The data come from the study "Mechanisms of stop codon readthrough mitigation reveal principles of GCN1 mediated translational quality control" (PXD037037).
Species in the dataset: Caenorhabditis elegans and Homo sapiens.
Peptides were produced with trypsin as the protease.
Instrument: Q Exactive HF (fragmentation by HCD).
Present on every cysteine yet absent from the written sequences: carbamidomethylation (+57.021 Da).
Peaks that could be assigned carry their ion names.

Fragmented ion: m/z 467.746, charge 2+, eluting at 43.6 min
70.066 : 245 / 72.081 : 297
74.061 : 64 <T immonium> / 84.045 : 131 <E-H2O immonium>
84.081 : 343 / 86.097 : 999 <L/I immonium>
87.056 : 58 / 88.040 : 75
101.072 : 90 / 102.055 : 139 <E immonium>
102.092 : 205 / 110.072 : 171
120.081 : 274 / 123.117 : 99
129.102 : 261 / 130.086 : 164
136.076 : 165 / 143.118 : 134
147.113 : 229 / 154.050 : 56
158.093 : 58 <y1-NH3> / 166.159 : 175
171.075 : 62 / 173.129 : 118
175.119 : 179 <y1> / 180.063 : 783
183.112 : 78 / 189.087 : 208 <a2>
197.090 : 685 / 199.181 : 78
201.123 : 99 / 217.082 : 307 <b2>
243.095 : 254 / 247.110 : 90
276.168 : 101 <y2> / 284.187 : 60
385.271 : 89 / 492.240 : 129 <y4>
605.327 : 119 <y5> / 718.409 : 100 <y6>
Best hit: SELLSETR [secure]
Modifications: none
Monoisotopic mass: 933.4767 Da
Intensity explained: 32%
From protein: Uncharacterized protein B0495.5 (B0495.5, Q09214)
Taxon: Caenorhabditis elegans
Measured neutral mass: 933.477 Da
Residues whose order the peaks leave open: S1-E2, S5-E6